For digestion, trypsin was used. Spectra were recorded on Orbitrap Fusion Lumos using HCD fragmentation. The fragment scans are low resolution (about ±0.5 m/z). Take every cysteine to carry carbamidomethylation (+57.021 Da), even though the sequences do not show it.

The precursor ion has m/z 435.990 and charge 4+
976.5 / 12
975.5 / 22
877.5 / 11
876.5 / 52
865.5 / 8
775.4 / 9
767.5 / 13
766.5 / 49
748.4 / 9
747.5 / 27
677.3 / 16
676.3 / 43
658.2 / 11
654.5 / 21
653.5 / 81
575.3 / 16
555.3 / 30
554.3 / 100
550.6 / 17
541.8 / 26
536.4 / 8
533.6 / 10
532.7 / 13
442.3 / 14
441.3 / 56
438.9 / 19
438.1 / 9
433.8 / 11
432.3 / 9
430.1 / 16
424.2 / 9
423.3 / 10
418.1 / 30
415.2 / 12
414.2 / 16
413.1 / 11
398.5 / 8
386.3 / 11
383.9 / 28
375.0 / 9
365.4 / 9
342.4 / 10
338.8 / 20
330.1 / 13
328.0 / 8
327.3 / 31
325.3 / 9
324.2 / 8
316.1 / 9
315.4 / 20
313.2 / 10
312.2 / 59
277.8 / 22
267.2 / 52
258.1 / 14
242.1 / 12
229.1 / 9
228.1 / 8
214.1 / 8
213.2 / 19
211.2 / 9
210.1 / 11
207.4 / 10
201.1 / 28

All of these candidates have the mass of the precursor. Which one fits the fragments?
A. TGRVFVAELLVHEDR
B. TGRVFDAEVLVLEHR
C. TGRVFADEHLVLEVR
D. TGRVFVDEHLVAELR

B
Matching the b and y ions to the spectrum gives 6 for A, 19 for B, 9 for C and 6 for D.

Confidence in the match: 0.99
Ion assignments: 277.8 (y4++) | 312.2 (y2+) | 327.3 (y5++) | 338.8 (b6++) | 365.4 (b7-H2O++) | 383.9 (y6++) | 386.3 (a4+) | 414.2 (b4+) | 423.3 (y3-H2O+) | 438.9 (b8++) | 441.3 (y3+) | 442.3 (y3+ isotope) | 554.3 (y4+) | 555.3 (y4+ isotope) | 653.5 (y5+) | 654.5 (y5+ isotope) | 676.3 (b6+) | 677.3 (b6+ isotope) | 747.5 (b7+) | 748.4 (b7+ isotope) | 766.5 (y6+) | 767.5 (y6+ isotope) | 865.5 (y7+) | 876.5 (b8+) | 877.5 (b8+ isotope) | 975.5 (b9+) | 976.5 (b9+ isotope)